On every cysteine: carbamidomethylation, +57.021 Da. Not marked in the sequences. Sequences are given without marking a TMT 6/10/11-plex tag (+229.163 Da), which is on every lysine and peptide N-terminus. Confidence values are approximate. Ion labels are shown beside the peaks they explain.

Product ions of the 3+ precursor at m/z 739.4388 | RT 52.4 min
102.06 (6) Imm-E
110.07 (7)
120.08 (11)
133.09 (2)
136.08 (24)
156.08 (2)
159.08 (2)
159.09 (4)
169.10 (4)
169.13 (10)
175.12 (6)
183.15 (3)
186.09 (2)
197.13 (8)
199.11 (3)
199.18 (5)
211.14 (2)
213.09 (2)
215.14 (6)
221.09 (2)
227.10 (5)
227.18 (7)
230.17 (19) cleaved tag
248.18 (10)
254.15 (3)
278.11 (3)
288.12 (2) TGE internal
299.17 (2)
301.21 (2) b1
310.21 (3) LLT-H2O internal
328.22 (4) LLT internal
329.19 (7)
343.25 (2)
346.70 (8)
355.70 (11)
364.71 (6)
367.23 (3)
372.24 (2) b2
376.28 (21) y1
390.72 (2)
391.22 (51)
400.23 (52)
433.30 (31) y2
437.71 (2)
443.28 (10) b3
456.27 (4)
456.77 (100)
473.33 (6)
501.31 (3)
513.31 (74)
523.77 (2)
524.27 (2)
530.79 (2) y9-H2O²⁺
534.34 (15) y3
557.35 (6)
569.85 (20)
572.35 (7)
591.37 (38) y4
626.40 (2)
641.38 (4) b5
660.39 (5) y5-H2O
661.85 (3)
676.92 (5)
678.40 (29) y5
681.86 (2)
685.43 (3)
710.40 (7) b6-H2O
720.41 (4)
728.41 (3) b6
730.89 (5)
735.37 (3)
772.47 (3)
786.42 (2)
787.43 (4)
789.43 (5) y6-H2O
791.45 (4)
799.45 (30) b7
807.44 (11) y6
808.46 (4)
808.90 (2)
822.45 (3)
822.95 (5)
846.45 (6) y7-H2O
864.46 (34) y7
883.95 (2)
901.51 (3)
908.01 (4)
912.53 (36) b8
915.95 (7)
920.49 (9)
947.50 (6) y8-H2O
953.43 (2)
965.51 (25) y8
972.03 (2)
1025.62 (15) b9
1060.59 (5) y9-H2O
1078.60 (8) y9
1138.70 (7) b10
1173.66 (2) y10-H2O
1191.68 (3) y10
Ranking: {"AAAPTSALILLTGESGTGK": "confident, 99%"}
Mods: only the fixed ones; Formula: C92[13C]8H172N22[15N]2O31; Theoretical neutral mass: 2215.2829 Da; Cleavages seen: 17 of 18; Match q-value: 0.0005; Precursor neutral mass: 2215.295 Da; Residues whose order the peaks leave open: P4-T5

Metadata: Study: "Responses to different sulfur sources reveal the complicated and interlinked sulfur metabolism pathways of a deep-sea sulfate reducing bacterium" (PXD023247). The sample analysed here came from Oceanidesulfovibrio marinus. The sample: run type: fraction series; strain: CS1; material: cells. Cleaved with trypsin. Fragmentation: HCD; instrument: Q Exactive Plus.